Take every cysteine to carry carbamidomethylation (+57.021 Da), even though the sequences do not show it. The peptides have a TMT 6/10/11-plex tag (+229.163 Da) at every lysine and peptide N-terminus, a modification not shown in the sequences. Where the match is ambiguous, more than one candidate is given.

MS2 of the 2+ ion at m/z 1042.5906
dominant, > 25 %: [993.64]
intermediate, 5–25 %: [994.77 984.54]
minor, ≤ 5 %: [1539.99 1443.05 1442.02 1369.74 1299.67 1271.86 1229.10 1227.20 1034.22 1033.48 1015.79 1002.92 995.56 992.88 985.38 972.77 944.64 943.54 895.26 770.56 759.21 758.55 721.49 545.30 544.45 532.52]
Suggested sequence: VTDGISKS[Phospho]PEKR - 75%; VTDGIS[Phospho]KSPEKR - 15%
Same sequence; the site is what is uncertain.
Taxon: Mus musculus; Neutral mass: 2083.167 Da
Assignments for the first candidate: 532.52 -> y2; 545.30 -> b3; 721.49 -> y9-H3PO4++; 758.55 -> y4; 770.56 -> y9++; 993.64 -> p-H3PO4++; 1033.48 -> p-H2O++; 1229.10 -> b8-H3PO4; 1271.86 -> y7-H3PO4; 1442.02 -> y9-H3PO4; 1443.05 -> y9-H3PO4 isotope; 1539.99 -> y9

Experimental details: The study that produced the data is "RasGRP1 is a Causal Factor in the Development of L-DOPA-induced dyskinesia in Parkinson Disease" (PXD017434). The specimen is from Mus musculus. Experimental condition: material: striatum; treatment: L-DOPA; extract: phosphopeptide enrichment (Fe-NTA). The enzyme used for digestion was trypsin. Measured on Orbitrap Fusion (CID). Fragment tolerance: 0.5 m/z.